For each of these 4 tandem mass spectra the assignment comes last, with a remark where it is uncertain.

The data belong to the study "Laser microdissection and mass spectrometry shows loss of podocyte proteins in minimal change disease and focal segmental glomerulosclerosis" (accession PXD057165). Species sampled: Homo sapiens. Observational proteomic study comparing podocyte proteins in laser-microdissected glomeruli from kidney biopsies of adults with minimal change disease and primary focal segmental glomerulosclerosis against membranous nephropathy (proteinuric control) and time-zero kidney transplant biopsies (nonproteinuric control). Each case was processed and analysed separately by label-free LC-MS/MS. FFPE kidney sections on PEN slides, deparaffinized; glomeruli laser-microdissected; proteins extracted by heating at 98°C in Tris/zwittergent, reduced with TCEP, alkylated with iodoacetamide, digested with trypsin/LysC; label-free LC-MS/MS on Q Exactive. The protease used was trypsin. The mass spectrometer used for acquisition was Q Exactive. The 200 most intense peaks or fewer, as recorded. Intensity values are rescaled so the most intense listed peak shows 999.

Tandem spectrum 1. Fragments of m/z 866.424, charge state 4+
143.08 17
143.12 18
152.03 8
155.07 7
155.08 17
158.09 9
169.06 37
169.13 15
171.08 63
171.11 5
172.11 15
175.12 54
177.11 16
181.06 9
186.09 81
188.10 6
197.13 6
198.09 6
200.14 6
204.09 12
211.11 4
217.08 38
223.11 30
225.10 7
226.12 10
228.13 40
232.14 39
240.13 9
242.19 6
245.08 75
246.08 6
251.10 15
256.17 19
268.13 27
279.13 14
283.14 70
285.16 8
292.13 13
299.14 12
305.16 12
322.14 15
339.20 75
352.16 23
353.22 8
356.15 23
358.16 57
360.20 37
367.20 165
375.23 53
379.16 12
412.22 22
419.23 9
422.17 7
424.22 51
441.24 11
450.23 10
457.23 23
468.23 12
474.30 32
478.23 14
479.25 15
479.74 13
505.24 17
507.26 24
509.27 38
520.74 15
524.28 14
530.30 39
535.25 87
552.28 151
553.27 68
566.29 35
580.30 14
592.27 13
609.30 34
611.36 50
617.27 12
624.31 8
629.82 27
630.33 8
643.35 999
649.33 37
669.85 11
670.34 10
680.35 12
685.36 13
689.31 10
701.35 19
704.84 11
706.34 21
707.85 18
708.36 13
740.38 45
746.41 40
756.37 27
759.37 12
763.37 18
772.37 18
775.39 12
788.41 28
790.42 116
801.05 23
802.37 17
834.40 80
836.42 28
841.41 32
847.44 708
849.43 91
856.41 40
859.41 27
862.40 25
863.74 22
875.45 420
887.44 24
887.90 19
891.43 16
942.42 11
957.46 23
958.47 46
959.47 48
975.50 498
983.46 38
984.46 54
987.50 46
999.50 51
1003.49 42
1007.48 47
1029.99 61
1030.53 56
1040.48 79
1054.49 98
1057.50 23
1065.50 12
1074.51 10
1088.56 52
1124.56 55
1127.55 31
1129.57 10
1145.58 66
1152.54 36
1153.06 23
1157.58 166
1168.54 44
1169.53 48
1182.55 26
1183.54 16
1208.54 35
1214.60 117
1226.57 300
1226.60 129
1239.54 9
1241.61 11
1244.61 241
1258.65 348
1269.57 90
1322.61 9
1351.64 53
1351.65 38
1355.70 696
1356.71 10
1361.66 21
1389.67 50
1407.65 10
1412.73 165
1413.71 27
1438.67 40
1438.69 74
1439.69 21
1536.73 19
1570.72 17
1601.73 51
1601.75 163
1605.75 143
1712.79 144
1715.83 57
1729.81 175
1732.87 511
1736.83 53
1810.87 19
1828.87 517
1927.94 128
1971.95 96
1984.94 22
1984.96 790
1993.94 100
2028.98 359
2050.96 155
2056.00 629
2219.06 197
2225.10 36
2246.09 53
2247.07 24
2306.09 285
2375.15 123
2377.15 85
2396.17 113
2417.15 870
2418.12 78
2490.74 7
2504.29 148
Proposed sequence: DELVK[Methyl]FEPGQSYAGVVQYSHSQMQEHVSLR (very likely, 85%)
Labelled peaks: [(2417.15, "y21-NH3"), (1984.96, "y17"), (2056.00, "y18"), (1828.87, "y15"), (875.45, "b7"), (2306.09, "y20"), (1244.61, "b11"), (2219.06, "y19"), (1729.81, "y14"), (1157.58, "b10"), (1601.75, "y13"), (1712.79, "y14-NH3"), (1226.60, "b11-H2O"), (1927.94, "y16"), (1214.60, "y10"), (186.09, "internal GQ"), (245.08, "b2"), (1438.69, "y12"), (283.14, "internal PGQ"), (358.16, "b3"), (175.12, "y1"), (984.46, "y17-NH3++"), (375.23, "y3"), (999.50, "y8"), (1389.67, "b12-H2O"), (611.36, "y5"), (856.41, "y14-H2O++"), (228.13, "internal VQ"), (746.41, "b6"), (1351.65, "y11"), (217.08, "a2"), (474.30, "y4"), (1127.55, "y9"), (223.11, "internal SY-CO"), (457.23, "b4"), (1439.69, "y12 iso1"), (256.17, "internal GVV"), (1810.87, "y15-H2O"), (155.08, "internal PG"), (251.10, "internal SY"), (478.23, "internal VQYS"), (292.13, "internal QY"), (379.16, "internal QSY"), (759.37, "b14-H2O++"), (419.23, "internal K[Methyl]FE"), (158.09, "y1-NH3"), (225.10, "internal SH"), (246.08, "b2 iso1"), (200.14, "internal VQ-CO"), (242.19, "internal VK[Methyl]")]

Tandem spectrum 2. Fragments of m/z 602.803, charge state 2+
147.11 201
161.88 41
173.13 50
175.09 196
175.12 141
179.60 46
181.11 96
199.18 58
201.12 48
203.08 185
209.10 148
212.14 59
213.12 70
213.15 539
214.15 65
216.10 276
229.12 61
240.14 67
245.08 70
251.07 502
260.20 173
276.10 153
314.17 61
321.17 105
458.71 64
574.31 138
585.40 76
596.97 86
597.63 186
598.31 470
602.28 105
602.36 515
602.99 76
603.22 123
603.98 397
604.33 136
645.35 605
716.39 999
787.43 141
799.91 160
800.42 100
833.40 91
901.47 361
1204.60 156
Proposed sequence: MATNAAAQN[Deamidated]AIK (likely, 65%); MATNAAAQ[Deamidated]NAIK (long shot, 30%)
The peaks do not settle the modification site.
Labelled peaks, assuming the first: [(716.39, "y7"), (645.35, "y6"), (901.47, "y9"), (216.10, "internal TN"), (147.11, "y1"), (175.09, "a2"), (203.08, "b2"), (260.20, "y2"), (1204.60, "p"), (787.43, "y8"), (574.31, "y5")]

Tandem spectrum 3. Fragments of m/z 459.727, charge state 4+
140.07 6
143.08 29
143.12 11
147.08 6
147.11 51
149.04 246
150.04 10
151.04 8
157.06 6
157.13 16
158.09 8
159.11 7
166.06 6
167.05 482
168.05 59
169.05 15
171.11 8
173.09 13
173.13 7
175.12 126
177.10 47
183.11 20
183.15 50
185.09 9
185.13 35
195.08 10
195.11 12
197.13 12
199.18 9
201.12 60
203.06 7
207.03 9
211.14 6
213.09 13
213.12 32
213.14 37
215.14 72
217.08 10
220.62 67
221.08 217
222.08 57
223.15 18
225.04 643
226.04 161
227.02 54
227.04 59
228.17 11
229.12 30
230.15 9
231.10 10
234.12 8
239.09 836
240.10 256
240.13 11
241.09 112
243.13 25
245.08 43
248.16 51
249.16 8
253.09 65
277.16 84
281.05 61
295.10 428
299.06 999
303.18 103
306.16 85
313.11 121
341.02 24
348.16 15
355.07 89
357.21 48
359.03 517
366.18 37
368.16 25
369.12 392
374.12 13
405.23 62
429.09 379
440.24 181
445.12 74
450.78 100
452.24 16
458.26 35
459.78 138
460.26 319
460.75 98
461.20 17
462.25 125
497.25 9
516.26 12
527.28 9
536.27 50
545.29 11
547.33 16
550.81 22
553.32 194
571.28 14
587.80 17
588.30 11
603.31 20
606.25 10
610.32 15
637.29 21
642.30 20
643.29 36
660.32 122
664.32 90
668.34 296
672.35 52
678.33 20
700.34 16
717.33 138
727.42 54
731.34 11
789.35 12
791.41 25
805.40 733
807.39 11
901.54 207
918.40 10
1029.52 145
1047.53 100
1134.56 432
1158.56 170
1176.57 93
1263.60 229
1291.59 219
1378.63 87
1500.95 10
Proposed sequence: KVETSDEEIHDLHQR (near certain, 99%)
Labelled peaks: [(805.40, "y6"), (668.34, "y5"), (1291.59, "y10"), (553.32, "y4"), (440.24, "y3"), (1158.56, "y9-H2O"), (1029.52, "y8-H2O"), (175.12, "y1"), (660.32, "b6"), (303.18, "y2"), (1047.53, "y8"), (1176.57, "y9"), (1378.63, "y11"), (277.16, "y4++"), (220.62, "y3++"), (357.21, "b3"), (366.18, "internal IHD"), (643.29, "b6-NH3"), (637.29, "y10-H2O++"), (374.12, "internal DEE"), (789.35, "b7"), (731.34, "y12-H2O++"), (545.29, "b5"), (228.17, "b2"), (918.40, "b8"), (527.28, "b5-H2O"), (158.09, "y1-NH3"), (211.14, "b2-NH3")]

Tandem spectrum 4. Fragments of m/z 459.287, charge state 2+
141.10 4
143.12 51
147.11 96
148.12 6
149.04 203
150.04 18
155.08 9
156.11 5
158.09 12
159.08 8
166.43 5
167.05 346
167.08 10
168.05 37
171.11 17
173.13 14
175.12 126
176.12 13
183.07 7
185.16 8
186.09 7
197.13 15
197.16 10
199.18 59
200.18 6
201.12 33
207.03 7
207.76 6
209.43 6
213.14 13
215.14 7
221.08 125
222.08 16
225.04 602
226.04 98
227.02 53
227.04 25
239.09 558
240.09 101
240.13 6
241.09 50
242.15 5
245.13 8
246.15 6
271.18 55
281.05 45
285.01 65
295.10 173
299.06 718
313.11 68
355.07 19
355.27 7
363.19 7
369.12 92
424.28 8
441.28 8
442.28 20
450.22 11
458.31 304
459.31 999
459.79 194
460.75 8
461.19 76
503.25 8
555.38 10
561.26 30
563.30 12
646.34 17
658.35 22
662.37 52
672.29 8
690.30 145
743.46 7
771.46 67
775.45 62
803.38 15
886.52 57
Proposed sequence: K[Methyl]LVLSSEK (toss-up, 40%)
Labelled peaks: [(147.11, "y1"), (771.46, "b7"), (775.45, "y7"), (662.37, "y6"), (563.30, "y5"), (450.22, "y4"), (555.38, "b5"), (363.19, "y3"), (355.27, "b3"), (148.12, "y1 iso1")]